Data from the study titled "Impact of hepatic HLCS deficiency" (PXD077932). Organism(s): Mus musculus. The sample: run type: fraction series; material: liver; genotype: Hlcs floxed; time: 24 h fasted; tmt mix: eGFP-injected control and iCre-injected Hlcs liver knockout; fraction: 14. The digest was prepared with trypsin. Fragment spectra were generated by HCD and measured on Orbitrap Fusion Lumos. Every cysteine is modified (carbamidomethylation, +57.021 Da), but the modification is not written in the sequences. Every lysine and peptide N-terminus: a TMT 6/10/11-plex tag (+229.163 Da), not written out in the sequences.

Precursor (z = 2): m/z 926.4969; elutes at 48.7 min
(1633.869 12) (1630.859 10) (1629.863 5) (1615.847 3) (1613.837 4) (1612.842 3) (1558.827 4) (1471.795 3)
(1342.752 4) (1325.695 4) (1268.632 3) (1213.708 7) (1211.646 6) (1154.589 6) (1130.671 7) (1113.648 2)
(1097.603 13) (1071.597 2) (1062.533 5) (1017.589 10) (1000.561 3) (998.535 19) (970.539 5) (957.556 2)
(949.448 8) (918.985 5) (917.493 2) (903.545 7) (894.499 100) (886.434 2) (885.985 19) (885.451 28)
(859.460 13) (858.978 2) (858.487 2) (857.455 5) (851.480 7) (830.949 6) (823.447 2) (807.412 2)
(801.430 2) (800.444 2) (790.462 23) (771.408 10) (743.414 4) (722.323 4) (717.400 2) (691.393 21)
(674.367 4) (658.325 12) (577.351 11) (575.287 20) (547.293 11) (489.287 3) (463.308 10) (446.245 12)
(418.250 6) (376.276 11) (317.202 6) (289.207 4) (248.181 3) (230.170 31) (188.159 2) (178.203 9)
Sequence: SEEM(+15.99)LNIVNNSK, probability 99%
Formula: C72[13C]8H136N18[15N]2O27S
Calculated mass: 1850.9814 Da
Precursor error: -1.1 ppm
Bonds covered: 11 of 11
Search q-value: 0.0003
Source protein: Cytochrome P450 1A2 (Cyp1a2, P00186)
Neutral mass: 1850.979 Da
Marked peaks: precursor-64^2+ (894.499), intact tag (230.170), b6-64 (885.451), y5 (790.462), y4 (691.393), b3 (575.287), b7-64 (998.535), b8-64 (1097.603), b4-64 (658.325), b2 (446.245), y3 (577.351), y1 (376.276), a3 (547.293), y2 (463.308), y7 (1017.589), b5-64 (771.408), b6 (949.448), y6 (903.545), y9-64 (1213.708), y8 (1130.671), b1 (317.202), b9-64 (1211.646), a2 (418.250), b7 (1062.533), y4-17 (674.367), b4 (722.323), b10-64 (1325.695), y10-64 (1342.752), a1 (289.207), y7-17 (1000.561), y11-64 (1471.795), precursor-18^2+ (917.493), y8-17 (1113.648)